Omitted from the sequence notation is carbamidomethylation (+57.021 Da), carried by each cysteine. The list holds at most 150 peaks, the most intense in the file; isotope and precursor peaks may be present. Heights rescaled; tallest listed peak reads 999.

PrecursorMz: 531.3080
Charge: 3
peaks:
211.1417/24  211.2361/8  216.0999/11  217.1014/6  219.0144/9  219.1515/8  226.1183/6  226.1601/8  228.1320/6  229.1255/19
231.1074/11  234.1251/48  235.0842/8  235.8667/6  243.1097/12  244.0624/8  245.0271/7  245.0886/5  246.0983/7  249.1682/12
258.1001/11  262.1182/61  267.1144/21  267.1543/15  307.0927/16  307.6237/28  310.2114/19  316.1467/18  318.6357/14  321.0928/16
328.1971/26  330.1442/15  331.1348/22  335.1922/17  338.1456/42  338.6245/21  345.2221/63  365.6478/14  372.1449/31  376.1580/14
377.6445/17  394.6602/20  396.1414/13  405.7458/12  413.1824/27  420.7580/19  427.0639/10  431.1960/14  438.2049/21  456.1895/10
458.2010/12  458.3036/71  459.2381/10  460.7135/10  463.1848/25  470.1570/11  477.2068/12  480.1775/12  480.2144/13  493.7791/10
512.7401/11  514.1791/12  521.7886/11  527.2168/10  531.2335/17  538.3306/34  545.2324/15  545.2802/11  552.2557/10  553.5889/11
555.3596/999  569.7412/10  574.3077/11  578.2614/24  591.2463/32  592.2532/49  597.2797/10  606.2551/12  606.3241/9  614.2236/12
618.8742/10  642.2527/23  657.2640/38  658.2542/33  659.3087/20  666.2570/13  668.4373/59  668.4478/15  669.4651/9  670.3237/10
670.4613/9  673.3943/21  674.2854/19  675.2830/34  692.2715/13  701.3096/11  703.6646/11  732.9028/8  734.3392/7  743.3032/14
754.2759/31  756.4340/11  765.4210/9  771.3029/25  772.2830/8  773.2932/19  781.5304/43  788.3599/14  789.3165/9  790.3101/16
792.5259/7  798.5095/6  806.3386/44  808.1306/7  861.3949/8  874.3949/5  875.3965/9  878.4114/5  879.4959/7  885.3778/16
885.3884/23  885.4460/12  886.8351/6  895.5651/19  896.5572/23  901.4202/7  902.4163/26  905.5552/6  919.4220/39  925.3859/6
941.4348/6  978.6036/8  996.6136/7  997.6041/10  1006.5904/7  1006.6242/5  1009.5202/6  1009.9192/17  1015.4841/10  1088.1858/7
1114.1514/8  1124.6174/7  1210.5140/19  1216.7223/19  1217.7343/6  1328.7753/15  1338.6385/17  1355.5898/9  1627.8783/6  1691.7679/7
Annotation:
y6: 765.4210
y8: 1006.5904
y10: 1216.7223
y11++: 673.3943
b7-NH3++: 405.7458
a2: 219.1515
y10 isotope: 1217.7343
Candidates:
- VFEPLKIVYLNEK (0.60)

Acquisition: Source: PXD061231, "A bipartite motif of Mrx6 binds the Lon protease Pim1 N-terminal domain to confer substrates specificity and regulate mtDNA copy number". organism=Saccharomyces cerevisiae. Conditions of this sample: material: mitochondria. The digestion used trypsin. Data acquired on impact II. Note that fragments of known charge are reported as if singly charged.